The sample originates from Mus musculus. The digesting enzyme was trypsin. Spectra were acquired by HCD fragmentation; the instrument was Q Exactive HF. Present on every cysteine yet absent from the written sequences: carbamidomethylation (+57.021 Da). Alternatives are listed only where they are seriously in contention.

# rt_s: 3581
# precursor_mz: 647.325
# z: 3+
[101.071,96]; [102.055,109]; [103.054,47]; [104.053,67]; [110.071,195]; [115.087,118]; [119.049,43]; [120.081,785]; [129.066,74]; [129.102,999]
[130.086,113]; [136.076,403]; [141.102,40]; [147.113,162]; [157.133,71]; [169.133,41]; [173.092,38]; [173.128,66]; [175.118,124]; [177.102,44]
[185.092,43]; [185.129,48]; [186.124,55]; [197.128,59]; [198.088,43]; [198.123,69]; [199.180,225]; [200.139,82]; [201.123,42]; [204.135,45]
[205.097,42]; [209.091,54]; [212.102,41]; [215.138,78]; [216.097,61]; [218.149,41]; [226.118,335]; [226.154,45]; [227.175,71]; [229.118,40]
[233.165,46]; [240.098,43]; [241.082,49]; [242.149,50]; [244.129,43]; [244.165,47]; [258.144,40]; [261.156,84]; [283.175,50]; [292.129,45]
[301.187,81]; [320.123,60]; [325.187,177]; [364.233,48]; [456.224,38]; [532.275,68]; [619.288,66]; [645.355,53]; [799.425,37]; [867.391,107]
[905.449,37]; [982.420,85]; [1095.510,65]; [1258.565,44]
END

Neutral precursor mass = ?
Subtract 1.00728 from the m/z and multiply the result by 3: 1938.953 Da.

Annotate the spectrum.
imm. Q	101.071
imm. M	104.053
y1-H2O+	129.102
y1-NH3+	130.086
imm. Y	136.076
y1+	147.113
a2+	199.180
b2+	227.175
y2-NH3+	244.129
y2+	261.156
internal PQV	325.187
internal PQVM	456.224
y4+	532.275
internal PQVMY	619.288
y7+	867.391
y8+	982.420
y9+	1095.510
y10+	1258.565

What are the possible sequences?
LLPQVMYLDGYDRDNK
Conf.: 99%

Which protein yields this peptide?
Acidic leucine-rich nuclear phosphoprotein 32 family member A (Anp32a, O35381), residues 138 to 153.

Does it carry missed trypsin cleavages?
1 found, after R13.